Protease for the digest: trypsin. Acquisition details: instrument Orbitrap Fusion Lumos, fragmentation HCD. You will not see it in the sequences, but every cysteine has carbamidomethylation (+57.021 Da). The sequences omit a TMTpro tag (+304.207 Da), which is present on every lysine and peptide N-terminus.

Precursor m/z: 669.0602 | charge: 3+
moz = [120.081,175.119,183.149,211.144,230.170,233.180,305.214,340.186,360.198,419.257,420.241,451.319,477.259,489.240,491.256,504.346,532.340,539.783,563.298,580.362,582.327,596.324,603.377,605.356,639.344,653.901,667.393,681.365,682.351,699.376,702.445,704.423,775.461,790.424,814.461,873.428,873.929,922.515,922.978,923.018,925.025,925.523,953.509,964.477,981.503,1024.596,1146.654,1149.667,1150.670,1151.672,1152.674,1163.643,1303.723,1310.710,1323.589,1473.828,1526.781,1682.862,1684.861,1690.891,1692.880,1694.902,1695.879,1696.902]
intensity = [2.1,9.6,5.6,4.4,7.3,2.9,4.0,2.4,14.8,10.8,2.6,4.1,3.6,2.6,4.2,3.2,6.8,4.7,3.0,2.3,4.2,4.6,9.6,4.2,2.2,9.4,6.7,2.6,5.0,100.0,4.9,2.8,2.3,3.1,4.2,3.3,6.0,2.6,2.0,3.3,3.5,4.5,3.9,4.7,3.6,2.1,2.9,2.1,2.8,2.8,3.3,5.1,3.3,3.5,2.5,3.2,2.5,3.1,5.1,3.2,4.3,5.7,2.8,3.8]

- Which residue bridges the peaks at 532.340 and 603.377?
  Spacing 71.037 -> alanine (A), residue mass 71.037.

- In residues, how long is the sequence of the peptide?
  The peptide has 13 residues.

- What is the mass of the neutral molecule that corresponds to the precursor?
  Subtract 1.00728 from the m/z and multiply the result by 3: 2004.159 Da.

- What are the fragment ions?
  175.119	y(1)
360.198	y(3)
489.240	y(4)
699.376	y(6)
1303.723	y(9)
1473.828	y(11)
419.257	b(1)
532.340	b(2)
603.377	b(3)
702.445	b(4)
653.901	b(7)²⁺
681.365	y(6)-H2O
682.351	y(6)-NH3
504.346	a(2)
183.149	int PL-CO
211.144	int PL
340.186	int PLE
605.356	int GKD
704.423	int VGKD
305.214	cleaved tag

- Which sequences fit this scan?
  {"NIAVGKDPLEGQR": 0.99}

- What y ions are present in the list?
  y1, y3, y4, y6, y9 and y11.

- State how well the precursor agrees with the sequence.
  The expected m/z is 669.0610, making the error -1.3 ppm.